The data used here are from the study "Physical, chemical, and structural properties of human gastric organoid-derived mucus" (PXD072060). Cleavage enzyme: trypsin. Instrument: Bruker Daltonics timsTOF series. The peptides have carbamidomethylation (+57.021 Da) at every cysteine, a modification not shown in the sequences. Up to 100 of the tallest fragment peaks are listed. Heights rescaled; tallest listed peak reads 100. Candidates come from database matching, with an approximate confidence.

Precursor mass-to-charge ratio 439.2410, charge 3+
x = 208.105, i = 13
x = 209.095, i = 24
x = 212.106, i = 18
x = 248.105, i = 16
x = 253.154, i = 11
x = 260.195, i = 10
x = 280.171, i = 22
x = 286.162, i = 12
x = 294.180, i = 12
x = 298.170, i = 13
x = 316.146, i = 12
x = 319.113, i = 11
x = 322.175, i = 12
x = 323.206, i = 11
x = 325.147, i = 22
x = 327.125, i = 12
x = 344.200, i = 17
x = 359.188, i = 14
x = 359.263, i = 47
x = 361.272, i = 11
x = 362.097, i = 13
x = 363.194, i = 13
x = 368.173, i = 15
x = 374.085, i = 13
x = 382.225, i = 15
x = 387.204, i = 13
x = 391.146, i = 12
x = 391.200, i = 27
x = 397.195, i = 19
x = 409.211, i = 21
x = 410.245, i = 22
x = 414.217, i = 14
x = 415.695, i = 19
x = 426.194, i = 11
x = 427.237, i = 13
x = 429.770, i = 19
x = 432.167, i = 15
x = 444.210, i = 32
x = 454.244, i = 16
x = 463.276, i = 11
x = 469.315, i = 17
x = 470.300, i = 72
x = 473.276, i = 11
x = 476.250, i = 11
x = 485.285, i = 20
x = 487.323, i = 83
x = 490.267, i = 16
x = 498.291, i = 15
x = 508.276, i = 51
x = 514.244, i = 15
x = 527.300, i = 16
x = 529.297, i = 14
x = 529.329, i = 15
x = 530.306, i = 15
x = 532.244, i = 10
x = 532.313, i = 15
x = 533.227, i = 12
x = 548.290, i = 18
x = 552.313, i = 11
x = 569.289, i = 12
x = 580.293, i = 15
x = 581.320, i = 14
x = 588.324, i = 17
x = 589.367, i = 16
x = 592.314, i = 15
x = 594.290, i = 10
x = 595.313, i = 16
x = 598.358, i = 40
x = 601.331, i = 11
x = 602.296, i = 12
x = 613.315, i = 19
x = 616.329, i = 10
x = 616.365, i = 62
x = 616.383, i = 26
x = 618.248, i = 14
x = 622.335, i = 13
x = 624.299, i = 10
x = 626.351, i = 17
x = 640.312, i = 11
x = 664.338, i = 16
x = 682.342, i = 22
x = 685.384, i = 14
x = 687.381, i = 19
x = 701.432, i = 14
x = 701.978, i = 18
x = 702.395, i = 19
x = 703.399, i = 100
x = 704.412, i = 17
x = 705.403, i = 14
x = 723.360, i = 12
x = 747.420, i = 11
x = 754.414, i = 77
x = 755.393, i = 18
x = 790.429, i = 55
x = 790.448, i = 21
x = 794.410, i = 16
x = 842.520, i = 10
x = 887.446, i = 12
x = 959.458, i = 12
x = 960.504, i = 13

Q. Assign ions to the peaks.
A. y2 260.195 | y3 359.263 | y4 487.323 | y5 616.365 | y6 703.399 | y7 790.429 | b6 613.315 | y4-H2O 469.315 | y4-NH3 470.300 | y5-H2O 598.358 | y6-H2O 685.384 | y7-NH3++ 387.204 | b2-H2O 209.095 | b3-H2O 322.175 | b4-H2O 409.211 | b5-H2O 508.276 | b6-H2O 595.313 | b7-H2O 682.342 | int(SEQV) 444.210

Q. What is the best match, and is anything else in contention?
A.
- EPISVSSEQVLK 0.99

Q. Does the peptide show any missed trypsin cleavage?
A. Missed cleavages: none.